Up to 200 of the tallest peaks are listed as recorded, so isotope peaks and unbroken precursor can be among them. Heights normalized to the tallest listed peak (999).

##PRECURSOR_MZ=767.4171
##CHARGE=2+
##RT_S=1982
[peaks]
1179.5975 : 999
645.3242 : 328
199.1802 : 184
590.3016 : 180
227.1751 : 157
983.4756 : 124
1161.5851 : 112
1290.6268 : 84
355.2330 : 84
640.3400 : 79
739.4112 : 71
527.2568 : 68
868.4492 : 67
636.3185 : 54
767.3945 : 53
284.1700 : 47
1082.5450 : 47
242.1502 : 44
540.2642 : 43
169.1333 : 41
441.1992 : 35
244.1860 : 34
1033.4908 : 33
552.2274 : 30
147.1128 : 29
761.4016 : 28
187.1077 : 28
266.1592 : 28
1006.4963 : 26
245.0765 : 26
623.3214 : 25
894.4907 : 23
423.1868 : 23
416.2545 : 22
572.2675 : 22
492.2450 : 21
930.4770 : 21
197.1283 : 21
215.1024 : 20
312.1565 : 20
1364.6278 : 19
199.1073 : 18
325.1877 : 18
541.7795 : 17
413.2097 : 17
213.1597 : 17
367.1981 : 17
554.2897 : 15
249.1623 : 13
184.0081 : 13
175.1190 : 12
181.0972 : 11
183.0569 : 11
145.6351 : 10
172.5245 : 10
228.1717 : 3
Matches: {"LLQPVDEVLNEHK": 0.99}
Modifications: none
Precursor mass error: -0.1 ppm
Matched intensity: 85%
Bonds covered: 11 of 12
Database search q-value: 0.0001
Annotated peaks:
y_1	147.11
int. PV-CO	169.13
int. VD-CO	187.11
int. PV	197.13
a_2	199.18
int. VL	213.16
int. VD	215.10
b_2	227.18
int. LQ	242.15
int. DE	245.08
y_2-H2O	266.16
y_2	284.17
int. PVD	312.16
int. QPV	325.19
b_3	355.23
y_3	413.21
int. PVDE	441.20
y_8++	492.25
y_4	527.26
int. PVDEV	540.26
y_9++	541.78
y_10++	590.30
y_5	640.34
y_11-H2O++	645.32
y_6	739.41
y_7	868.45
b_8	894.49
y_8	983.48
y_9	1082.55
y_10-H2O	1161.59
y_10	1179.60
y_11-NH3	1290.63

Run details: Sample origin: Arabidopsis thaliana. Conditions of this sample: strain: PSB-D; material: cell suspension culture. Digested with trypsin. The data come from Q Exactive.